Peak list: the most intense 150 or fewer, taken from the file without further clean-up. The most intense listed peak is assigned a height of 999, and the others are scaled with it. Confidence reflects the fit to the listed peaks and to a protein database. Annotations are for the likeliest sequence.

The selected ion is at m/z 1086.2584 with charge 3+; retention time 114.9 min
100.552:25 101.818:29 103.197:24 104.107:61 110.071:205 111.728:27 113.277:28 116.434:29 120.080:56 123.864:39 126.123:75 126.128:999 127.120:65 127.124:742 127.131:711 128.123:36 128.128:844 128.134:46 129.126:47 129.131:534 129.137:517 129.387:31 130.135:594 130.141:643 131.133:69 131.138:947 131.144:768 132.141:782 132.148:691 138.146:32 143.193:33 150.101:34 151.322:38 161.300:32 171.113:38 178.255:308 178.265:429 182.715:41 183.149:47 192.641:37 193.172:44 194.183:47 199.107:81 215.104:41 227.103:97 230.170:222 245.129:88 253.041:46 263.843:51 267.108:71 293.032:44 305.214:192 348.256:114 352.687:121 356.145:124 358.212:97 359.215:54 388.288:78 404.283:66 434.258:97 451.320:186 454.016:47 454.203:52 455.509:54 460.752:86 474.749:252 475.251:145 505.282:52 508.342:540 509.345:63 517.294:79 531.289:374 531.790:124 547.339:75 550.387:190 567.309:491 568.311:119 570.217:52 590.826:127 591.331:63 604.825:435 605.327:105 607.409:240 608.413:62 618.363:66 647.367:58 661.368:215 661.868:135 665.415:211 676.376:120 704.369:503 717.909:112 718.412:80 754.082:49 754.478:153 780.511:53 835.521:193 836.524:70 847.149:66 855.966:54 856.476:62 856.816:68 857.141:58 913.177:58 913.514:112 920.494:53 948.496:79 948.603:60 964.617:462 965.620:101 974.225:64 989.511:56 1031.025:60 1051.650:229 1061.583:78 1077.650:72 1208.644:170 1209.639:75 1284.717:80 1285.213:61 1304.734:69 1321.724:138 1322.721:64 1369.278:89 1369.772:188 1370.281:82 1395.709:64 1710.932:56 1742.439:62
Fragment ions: imm(H) at 110.071; imm(F) at 120.080; tag reporter at 126.123; tag reporter at 126.128; tag reporter at 127.120; tag reporter at 127.124; tag reporter at 127.131; tag reporter at 128.123; tag reporter at 128.128; tag reporter at 128.134; tag reporter at 129.126; tag reporter at 129.131; tag reporter at 129.137; tag reporter at 130.135; tag reporter at 130.141; tag reporter at 131.133; tag reporter at 131.138; tag reporter at 131.144; tag reporter at 132.141; tag reporter at 132.148; int PF at 245.129; int EH at 267.108; intact tag at 305.214; b3 2+ at 352.687; int PFL at 358.212; y1 at 451.320; int HTQS at 454.203; b5 2+ at 474.749; b5 2+ iso1 at 475.251; int PFLF at 505.282; y2 at 508.342; y2 iso1 at 509.345; b6 2+ at 531.289; b6 2+ iso1 at 531.790; b2 at 567.309; b2 iso1 at 568.311; b7 2+ at 604.825; b7 2+ iso1 at 605.327; y3 at 607.409; y3 iso1 at 608.413; int PFLFI at 618.363; b8 2+ at 661.368; b8 2+ iso1 at 661.868; a3 at 676.376; b3 at 704.369; b9 2+ at 717.909; b9 2+ iso1 at 718.412; y4 at 754.478; b11 2+ at 855.966; b12 2+ at 920.494; b5 at 948.496; y6 at 964.617; y6 iso1 at 965.620; y7 at 1051.650; b6 at 1061.583; b7 at 1208.644; b7 iso1 at 1209.639; b8 at 1321.724; b8 iso1 at 1322.721; b11 at 1710.932
Best hit: [TMTpro]-FDHPFLFIIFEEHTQSPIFVGK[TMTpro]
Posterior probability: 50%
Other possibilities: [TMTpro]-FDHPFLFIIFEEHTQSPLFVGK[TMTpro] (confidence 50%)
Observed mass: 3255.753 Da

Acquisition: The material is from Mus musculus. Conditions of this sample: material: heart. Protease used: trypsin. Instrument = Orbitrap Fusion Lumos; fragmentation = HCD.